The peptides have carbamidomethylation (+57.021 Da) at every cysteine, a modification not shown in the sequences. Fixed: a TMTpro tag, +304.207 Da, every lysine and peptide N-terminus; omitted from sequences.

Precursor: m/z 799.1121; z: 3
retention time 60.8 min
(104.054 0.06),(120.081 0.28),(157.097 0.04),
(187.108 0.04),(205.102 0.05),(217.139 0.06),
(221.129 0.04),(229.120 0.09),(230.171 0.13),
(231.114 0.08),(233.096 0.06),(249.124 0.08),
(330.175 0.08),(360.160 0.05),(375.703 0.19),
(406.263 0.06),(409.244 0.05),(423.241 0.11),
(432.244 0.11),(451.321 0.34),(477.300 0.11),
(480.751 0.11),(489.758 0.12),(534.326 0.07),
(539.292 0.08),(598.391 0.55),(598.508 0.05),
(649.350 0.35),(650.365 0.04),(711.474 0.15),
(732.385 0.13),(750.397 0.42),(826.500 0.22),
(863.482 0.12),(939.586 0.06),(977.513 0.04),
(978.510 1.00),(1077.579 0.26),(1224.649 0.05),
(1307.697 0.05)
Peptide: TAGDTLDVFTMIDIFK (confidence 99%)
Modified residues: only the fixed ones | Chemical formula: C97[13C]14H177N19[15N]4O32S | Explained intensity: 78% | Bond coverage: 14 of 15 | Protein: Neuronal membrane glycoprotein M6-a (Gpm6a, P35802) | Organism: Mus musculus | Precursor neutral mass: 2394.314 Da | Order taken from the database: T10-M11
Peaks accounted for:
451.321	y1 +K
598.391	y2 +F
711.474	y3 +I
826.500	y4 +D
939.586	y5 +I
406.263	b1 +T
477.300	b2 +A
534.326	b3 +G
649.350	b4 +D
750.397	b5 +T
863.482	b6 +L
978.510	b7 +D
1077.579	b8 +V
1224.649	b9 +F
732.385	b5-H2O
205.102	int(TM-CO)
221.129	int(FT-CO)
229.120	int(LD)
231.114	int(FT-H2O)
233.096	int(TM)
249.124	int(FT)
360.160	int(MID)
104.054	imm M
120.081	imm F

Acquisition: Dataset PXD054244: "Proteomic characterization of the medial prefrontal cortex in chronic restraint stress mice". Sampled organism(s): Mus musculus. Experimental condition: material: medial prefrontal cortex. Digestion protease: trypsin. Acquisition was done on Orbitrap Fusion Lumos.